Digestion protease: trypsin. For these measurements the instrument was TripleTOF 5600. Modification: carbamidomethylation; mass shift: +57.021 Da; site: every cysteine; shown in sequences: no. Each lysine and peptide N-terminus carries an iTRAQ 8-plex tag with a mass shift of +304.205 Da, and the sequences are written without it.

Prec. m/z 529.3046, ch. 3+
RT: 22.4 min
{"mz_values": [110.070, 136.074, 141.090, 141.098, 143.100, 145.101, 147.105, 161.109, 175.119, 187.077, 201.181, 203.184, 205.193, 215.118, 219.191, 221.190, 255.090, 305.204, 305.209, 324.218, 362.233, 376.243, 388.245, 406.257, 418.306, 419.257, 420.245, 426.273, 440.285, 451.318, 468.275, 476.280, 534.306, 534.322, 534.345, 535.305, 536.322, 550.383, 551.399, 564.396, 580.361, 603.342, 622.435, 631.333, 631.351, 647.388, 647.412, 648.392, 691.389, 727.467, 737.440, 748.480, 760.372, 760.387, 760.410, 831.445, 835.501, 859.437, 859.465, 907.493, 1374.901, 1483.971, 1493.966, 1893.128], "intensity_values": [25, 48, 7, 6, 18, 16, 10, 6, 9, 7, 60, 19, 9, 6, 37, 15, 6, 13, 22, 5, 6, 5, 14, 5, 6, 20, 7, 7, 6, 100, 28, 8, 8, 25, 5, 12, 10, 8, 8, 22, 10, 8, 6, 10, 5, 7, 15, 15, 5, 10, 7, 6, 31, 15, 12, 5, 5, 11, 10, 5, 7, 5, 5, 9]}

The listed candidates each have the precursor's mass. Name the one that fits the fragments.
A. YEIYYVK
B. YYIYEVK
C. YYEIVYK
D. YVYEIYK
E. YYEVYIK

E; YYEVYIK.

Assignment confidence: 0.99
Fragment ions: 451.318 -> y1, 136.074 -> imm. Y, 468.275 -> b1, 564.396 -> y2, 760.387 -> b3, 859.437 -> b4, 631.333 -> b2, 727.467 -> y3, 603.342 -> a2, 440.285 -> a1